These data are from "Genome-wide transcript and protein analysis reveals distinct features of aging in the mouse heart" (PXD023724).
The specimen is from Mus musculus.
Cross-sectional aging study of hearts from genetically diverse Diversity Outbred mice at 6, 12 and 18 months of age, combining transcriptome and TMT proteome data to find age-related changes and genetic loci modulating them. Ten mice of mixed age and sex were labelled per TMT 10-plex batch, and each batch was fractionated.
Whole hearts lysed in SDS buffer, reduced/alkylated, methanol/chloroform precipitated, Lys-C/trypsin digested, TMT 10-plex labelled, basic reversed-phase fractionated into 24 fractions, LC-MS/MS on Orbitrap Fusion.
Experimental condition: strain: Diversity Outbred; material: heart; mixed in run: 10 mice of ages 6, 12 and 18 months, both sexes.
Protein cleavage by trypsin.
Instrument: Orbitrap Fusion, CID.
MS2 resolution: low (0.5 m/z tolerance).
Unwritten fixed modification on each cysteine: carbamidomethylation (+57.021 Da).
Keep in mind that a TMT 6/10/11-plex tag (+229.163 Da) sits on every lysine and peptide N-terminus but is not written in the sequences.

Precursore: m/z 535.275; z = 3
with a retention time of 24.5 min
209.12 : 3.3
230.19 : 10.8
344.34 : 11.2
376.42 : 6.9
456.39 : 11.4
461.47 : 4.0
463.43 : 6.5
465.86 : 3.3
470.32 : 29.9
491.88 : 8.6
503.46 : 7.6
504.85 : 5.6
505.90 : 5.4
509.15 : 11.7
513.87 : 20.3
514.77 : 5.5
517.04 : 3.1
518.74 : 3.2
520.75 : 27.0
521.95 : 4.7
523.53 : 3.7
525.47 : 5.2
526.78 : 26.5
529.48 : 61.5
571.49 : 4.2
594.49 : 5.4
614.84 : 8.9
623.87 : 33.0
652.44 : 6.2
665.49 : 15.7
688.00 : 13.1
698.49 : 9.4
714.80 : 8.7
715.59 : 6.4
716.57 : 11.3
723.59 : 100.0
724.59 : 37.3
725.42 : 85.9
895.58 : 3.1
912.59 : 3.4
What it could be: unidentified